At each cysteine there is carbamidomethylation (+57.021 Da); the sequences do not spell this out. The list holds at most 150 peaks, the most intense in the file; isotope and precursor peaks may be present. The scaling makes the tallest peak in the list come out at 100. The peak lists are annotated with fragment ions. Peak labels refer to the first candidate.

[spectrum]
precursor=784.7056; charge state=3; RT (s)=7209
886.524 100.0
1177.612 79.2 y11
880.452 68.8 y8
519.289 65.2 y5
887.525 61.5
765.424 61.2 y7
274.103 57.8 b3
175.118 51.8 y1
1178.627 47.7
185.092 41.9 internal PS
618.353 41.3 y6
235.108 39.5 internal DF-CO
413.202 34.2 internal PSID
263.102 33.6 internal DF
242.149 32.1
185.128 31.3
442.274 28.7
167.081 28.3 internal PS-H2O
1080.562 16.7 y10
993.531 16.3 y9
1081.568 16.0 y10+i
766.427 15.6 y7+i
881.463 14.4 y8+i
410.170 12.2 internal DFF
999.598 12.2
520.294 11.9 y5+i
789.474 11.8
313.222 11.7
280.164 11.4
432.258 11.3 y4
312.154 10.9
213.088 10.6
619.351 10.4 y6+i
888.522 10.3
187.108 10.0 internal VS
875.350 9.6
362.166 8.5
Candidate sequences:
#1 SADFFDVETYPSIDFVSTGVR - 0.99
Modifications: none
Chemical formula: C107H154N24O36
Matched intensity: 65%
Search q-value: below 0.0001
Measured neutral mass: 2351.095 Da
Residues the ladder does not order: S1-D3, F4-Y10, T18-V20
Probable co-eluting peptide: LAGVADMGFDVLYLPPIHPIGR (3+, m/z 784.43): 185.128 -> b2, 242.149 -> b3, 442.274 -> y4, 789.474 -> y7, 886.524 -> y8

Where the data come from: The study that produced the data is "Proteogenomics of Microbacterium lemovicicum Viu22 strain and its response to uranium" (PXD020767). The sample originates from Microbacterium sp. LEw-1055. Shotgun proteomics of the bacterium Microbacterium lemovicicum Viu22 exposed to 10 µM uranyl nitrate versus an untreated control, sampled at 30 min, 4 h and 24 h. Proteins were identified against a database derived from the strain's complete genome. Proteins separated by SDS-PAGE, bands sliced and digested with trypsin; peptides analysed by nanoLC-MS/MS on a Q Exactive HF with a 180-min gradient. The sample: strain: Viu22. Proteins were subjected to digestion with trypsin. The instrument was Q Exactive HF.